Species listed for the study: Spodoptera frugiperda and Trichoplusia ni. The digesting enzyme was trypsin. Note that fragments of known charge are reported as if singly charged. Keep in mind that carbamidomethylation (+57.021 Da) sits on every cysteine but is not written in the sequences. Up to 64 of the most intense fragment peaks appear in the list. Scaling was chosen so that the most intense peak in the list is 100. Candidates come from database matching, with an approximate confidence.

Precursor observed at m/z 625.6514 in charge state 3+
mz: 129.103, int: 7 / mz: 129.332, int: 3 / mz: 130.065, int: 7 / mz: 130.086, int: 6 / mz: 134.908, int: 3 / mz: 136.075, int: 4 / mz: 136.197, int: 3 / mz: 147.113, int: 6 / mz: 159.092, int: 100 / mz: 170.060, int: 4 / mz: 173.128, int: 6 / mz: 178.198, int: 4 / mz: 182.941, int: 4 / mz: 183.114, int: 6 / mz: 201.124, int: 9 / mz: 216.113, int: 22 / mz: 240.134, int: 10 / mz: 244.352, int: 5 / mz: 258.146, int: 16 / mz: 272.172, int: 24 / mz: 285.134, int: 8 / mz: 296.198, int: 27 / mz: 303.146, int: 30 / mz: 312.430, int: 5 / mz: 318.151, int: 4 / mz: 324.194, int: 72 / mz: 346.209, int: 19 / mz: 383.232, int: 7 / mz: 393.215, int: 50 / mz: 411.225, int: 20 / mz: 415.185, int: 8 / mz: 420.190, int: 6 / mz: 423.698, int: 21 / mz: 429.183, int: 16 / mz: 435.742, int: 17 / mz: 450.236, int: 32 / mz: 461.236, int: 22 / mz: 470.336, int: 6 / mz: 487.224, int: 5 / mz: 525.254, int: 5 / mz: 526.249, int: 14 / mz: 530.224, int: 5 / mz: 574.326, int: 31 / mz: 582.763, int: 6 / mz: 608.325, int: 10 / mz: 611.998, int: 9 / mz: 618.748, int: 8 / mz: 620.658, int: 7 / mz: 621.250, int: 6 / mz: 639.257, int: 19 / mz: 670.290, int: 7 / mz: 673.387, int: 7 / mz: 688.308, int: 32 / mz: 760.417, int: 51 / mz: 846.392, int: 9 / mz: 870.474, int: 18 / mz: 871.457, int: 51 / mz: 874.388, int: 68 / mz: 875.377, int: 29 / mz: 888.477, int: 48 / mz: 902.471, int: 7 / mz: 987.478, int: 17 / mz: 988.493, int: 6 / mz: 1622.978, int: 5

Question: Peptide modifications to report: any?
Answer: No, none.

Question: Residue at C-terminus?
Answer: Lysine, symbol K.

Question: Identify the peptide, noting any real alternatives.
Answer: VSHYSNWIQSVIDAQK
Certainty: firm

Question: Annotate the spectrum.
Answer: y1 = 147.113, y3 = 346.209, y4 = 461.236, y5 = 574.326, y6 = 673.387, y7 = 760.417, y8 = 888.477, b4 = 487.224, b6 = 688.308, b7 = 874.388, b8 = 987.478, y1-H2O = 129.103, y1-NH3 = 130.086, y2-NH3 = 258.146, y8-H2O = 870.474, y8-NH3 = 871.457, y8-H2O++ = 435.742, b6-H2O = 670.290, b7-NH3++ = 429.183, a7 = 846.392, imm Y = 136.075, imm W = 159.092

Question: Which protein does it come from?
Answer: Kallikrein-6-like isoform X1 (LOC113500559, A0A7E5W926, Trichoplusia ni), residues 286 to 301.